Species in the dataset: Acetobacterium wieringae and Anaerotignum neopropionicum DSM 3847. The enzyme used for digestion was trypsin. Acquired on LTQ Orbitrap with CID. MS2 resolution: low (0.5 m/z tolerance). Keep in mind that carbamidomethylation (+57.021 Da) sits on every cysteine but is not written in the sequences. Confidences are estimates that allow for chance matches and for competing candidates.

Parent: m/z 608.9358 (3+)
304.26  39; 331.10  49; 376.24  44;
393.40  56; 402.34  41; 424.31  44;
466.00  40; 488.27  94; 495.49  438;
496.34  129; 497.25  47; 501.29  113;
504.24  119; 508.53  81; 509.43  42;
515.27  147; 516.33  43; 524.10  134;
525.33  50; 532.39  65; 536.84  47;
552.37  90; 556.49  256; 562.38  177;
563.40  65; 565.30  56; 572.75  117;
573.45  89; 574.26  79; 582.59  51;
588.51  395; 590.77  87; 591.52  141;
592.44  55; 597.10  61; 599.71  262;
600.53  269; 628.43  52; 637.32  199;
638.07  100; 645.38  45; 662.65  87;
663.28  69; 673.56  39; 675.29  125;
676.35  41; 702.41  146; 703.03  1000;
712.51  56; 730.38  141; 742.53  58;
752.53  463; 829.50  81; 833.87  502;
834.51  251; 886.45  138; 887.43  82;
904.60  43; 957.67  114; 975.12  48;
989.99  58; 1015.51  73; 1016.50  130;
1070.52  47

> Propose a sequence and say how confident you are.
- GTYVMEVDHYEPCPK [secure]

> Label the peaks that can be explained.
  703.03 y11 2+
  833.87 y13 2+
  752.53 y12 2+
  556.49 y13 3+
  637.32 y10 2+
  572.75 y9 2+
  501.29 y4
  552.37 b5
  662.65 b11 2+
  466.00 y7 2+

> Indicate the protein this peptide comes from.
Elongation factor G (fusA_2, A0A136WDM1, Anaerotignum neopropionicum), residues 668 to 682.

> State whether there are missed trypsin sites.
Zero.

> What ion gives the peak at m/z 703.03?
At m/z 703.03: y11 2+, corresponding to the last 11 residues (MEVDHYEPCPK), charge 2+.